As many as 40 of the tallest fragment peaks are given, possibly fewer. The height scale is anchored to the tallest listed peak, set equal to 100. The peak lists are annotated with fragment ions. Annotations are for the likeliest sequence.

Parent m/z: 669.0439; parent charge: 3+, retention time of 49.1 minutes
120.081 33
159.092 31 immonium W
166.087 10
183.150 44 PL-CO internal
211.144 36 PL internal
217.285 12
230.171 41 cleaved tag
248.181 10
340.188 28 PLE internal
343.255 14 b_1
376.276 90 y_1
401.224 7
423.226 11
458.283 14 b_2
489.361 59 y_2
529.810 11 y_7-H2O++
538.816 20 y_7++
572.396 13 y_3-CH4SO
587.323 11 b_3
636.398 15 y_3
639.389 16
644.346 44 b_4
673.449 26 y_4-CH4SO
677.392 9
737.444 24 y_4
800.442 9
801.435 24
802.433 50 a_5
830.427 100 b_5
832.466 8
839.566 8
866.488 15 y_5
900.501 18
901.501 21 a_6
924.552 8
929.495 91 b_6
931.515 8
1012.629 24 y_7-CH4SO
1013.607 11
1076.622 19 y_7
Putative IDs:
#1 [TMT6plex]-LDEGWVPLETM[Oxidation]IK[TMT6plex] (confidence 0.99)
Modified residues: a TMT 6/10/11-plex tag on the N-terminus, oxidation on M11 and a TMT 6/10/11-plex tag on K13
Mass error: +4.5 ppm
Matched intensity: 81%
Cleavages seen: 11 of 12
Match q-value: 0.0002
Protein: Lupus La protein homolog (Ssb, P38656)
Location: 42-54
Protein's organism: Rattus norvegicus

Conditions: organism=Rattus norvegicus. Recorded for this sample: material: adenohypophysis; multiplexed conditions: negative control and GnRH (gonadorelin) treated. Digestion protease: trypsin. Data were collected with HCD fragmentation on Q Exactive HF.